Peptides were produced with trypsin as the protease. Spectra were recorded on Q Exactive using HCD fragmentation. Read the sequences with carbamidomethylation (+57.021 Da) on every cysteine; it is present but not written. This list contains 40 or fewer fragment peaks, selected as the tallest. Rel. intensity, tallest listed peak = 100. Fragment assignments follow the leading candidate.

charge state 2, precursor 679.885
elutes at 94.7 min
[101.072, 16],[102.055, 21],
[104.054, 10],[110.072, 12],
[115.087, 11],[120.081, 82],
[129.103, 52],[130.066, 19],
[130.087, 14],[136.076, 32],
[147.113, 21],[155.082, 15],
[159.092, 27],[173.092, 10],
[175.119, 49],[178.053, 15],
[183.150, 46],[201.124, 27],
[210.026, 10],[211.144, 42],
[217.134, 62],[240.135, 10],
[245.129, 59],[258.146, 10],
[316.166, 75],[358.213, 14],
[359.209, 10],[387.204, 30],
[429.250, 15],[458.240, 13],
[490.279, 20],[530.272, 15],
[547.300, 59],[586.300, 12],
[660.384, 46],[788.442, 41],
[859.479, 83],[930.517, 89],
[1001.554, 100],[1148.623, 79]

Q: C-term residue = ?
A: R = arginine.

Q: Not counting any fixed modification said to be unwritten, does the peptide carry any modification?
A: No, none.

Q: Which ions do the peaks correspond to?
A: y1 +R at 175.119, y4 +PAF at 490.279, y5 +G at 547.300, y6 +I at 660.384, y7 +Q at 788.442, y8 +A at 859.479, y9 +A at 930.517, y10 +A at 1001.554, y11 +F at 1148.623, b2 +LP at 211.144, b3 +F at 358.213, b4 +A at 429.250, y5-NH3 at 530.272, a2 at 183.150, int. GP at 155.082, int. PF-CO at 217.134, int. PF at 245.129, int. PFA at 316.166, int. PFAA at 387.204, int. PFAAA at 458.240, int. PFAAAQ at 586.300, Q immonium at 101.072, F immonium at 120.081

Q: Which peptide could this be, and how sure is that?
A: LPFAAAQIGPAFR (firm, 99%)

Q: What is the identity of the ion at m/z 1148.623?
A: m/z 1148.623, ion y11, the last 11 residues (FAAAQIGPAFR), charge 1+.